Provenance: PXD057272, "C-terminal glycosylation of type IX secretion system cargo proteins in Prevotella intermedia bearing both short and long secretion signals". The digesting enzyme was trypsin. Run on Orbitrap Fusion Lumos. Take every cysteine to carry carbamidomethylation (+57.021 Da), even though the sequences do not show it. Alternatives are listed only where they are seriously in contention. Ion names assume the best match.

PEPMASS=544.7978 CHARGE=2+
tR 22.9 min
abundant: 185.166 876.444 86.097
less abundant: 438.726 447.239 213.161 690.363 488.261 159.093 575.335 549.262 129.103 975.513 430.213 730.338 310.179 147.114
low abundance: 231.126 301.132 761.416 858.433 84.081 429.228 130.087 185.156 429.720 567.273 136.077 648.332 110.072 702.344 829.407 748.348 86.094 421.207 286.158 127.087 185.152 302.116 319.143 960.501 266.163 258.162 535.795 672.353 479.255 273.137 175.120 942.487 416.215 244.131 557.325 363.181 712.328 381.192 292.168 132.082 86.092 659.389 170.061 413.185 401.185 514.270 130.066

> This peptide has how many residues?
It has 8 residues.

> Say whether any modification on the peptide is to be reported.
No, none to report.

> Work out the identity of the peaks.
147.114 -> y1 +K, 310.179 -> y2 +Y, 447.239 -> y3 +H, 575.335 -> y4 +K, 690.363 -> y5 +D, 876.444 -> y6 +W, 438.726 -> y6++, 975.513 -> y7 +V, 488.261 -> y7++, 213.161 -> b2 +IV, 514.270 -> b4 +WD, 942.487 -> b7 +KHY, 129.103 -> y1-H2O, 130.087 -> y1-NH3, 292.168 -> y2-H2O, 429.228 -> y3-H2O, 430.213 -> y3-NH3, 557.325 -> y4-H2O, 672.353 -> y5-H2O, 858.433 -> y6-H2O, 429.720 -> y6-H2O++, 479.255 -> y7-H2O++, 761.416 -> b6-H2O, 185.166 -> a2, 535.795 -> precursor-H2O++, 244.131 -> internal DK, 258.162 -> internal VW-CO, 266.163 -> internal KH, 273.137 -> internal HY-CO, 286.158 -> internal VW, 301.132 -> internal HY, 302.116 -> internal WD, 381.192 -> internal DKH, 401.185 -> internal VWD, 567.273 -> internal WDKH, 84.081 -> imm K-NH3, 86.097 -> imm L/I, 110.072 -> imm H, 136.077 -> imm Y, 159.093 -> imm W

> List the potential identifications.
1. IVWDKHYK (99%)

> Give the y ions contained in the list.
y1, y2, y3, y4, y5, y6 and y7.

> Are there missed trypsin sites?
The enzyme failed to cut after K5, giving a count of 1.

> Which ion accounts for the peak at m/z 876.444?
At m/z 876.444 the ion is y6, which denotes the last 6 residues (WDKHYK), charge 1+.